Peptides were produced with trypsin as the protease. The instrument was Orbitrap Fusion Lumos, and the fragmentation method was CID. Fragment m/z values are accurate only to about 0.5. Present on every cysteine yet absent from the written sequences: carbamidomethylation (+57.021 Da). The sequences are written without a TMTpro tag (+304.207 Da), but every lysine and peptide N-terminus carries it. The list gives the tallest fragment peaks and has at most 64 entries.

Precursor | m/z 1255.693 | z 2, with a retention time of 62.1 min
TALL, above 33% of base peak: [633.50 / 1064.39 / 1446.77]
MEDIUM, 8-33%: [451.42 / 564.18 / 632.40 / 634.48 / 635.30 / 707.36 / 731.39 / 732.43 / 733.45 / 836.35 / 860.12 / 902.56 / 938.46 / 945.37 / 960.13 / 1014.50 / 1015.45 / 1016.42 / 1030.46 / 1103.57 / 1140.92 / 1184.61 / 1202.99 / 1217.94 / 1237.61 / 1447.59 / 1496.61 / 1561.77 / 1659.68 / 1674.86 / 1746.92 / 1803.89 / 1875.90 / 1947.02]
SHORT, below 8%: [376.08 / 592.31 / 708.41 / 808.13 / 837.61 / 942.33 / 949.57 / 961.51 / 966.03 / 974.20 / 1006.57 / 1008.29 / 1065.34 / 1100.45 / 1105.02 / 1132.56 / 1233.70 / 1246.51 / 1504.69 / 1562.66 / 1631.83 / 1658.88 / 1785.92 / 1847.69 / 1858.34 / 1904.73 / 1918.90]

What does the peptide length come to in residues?
It has 14 residues.

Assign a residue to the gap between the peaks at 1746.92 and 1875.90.
Between the peaks lies a gap of 128.98, matching glutamate (E), for which the residue mass is 129.04.

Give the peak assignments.
- y1, 451.42
- y3, 635.30
- y6, 1014.50
- y7, 1446.77
- y8, 1561.77
- y9, 1674.86
- y10, 1803.89
- y10(2+), 902.56
- y11(2+), 960.13
- b3, 592.31
- b4, 707.36
- b5, 836.35
- b6, 949.57
- b7, 1064.39
- b8, 1496.61
- b9, 1659.68
- b10, 1746.92
- b11, 1875.90
- b11(2+), 938.46
- b12, 1947.02
- b13(2+), 1030.46
- y10-18, 1785.92
- a5, 808.13
- a9, 1631.83
- a3 or y2, 564.18
- p-18(2+), 1246.51
- b4+i, 708.41
- y6+i, 1015.45
- b7+i, 1065.34
- y7+i, 1447.59
- y8+i, 1562.66

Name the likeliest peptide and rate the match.
GTEDELDKYSEALK 99%